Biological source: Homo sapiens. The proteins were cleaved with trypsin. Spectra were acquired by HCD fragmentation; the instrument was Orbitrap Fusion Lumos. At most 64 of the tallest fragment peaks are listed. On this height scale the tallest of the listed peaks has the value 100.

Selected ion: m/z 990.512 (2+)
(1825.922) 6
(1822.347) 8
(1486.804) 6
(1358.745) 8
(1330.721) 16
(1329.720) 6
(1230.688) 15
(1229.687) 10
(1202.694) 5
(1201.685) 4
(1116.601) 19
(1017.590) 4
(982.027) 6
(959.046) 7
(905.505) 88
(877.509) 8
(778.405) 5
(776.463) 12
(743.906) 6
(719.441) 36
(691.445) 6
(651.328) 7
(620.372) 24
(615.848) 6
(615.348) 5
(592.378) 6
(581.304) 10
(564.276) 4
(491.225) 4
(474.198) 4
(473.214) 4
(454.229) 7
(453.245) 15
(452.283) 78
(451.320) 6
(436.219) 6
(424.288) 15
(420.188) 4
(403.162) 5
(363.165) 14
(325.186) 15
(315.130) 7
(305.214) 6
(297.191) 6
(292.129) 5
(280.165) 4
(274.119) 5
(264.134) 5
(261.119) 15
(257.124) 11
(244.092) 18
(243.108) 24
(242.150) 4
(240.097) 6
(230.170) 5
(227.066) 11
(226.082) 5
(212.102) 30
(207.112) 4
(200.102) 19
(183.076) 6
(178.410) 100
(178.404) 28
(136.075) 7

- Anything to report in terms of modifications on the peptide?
  Yes, the peptide bears a TMTpro tag on the N-terminus.

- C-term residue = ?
  N, that is, asparagine.

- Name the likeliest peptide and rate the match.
  - (tmtpro)-FPAVGEPNIQQYAQN (prob. 0.99)

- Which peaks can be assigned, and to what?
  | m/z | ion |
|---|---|
| 136.075 | Imm-Y |
| 243.108 | y(2)-H2O |
| 244.092 | y(2)-NH3 |
| 261.119 | y(2) |
| 305.214 | whole tag |
| 315.130 | y(3)-NH3 |
| 325.186 | int(PNI) |
| 363.165 | int(QYA) |
| 420.188 | int(QQY) |
| 424.288 | a(1) |
| 452.283 | b(1) |
| 453.245 | int(PNIQ) |
| 454.229 | int(EPNI) |
| 491.225 | int(QQYA) |
| 581.304 | int(PNIQQ) |
| 592.378 | a(3) |
| 620.372 | b(3) |
| 691.445 | a(4) |
| 719.441 | b(4) |
| 776.463 | b(5) |
| 877.509 | a(6) |
| 905.505 | b(6) |
| 1116.601 | b(8) |
| 1201.685 | a(9) |
| 1202.694 | a(9) M+1 |
| 1229.687 | b(9) |
| 1230.688 | b(9) M+1 |

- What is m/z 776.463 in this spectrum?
  You are looking at b(5) at m/z 776.463, which corresponds to the first 5 residues (FPAVG), charge 1+.

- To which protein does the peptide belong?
  UDP-N-acetylglucosamine--peptide N-acetylglucosaminyltransferase 110 kDa subunit (OGT, O15294), residues 878 to 892.

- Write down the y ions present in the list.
  y2.